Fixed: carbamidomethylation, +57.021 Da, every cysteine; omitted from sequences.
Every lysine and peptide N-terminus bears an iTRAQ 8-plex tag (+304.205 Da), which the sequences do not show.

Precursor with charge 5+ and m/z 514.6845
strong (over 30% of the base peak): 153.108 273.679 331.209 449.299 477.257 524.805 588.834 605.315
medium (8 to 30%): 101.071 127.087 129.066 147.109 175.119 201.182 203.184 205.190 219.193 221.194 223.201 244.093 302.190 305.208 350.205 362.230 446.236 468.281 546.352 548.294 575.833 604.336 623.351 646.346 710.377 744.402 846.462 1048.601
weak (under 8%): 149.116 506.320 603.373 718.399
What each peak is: 175.119 [y1] | 331.209 [y3] | 446.236 [y4] | 468.281 [y6^2] | 1048.601 [y7] | 524.805 [y7^2] | 350.205 [y7^3] | 588.834 [y9^2] | 646.346 [y10^2] | 710.377 [y12^2] | 362.230 [b1] | 477.257 [b2] | 548.294 [b3] | 605.315 [b4] | 575.833 [b6^2] | 604.336 [b7^2] | 101.071 [internal AG-28] | 129.066 [internal AG] | 244.093 [internal DAG] | 546.352 [internal P(ox)K] | 603.373 [internal GP(ox)K] | 718.399 [internal P(ox)GKD] | 846.462 [internal P(ox)KGADG]
Shortlist:
- GDAGP(ox)KGADGAP(ox)GKDGVR - highly likely, 90%
Molecular formula: C87[13C]21H181N32[15N]3O36 | Matched intensity: 63% | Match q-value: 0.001 | Precursor neutral mass: 2568.386 Da

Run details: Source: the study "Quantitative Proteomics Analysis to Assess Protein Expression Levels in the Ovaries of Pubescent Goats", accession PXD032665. The sample was prepared from Capra hircus. Sample conditions: strain: Anhui white goat; material: ovary; itraq mix: prepubertal and pubertal ovaries. Cleavage enzyme: trypsin. Recorded on Q Exactive HF.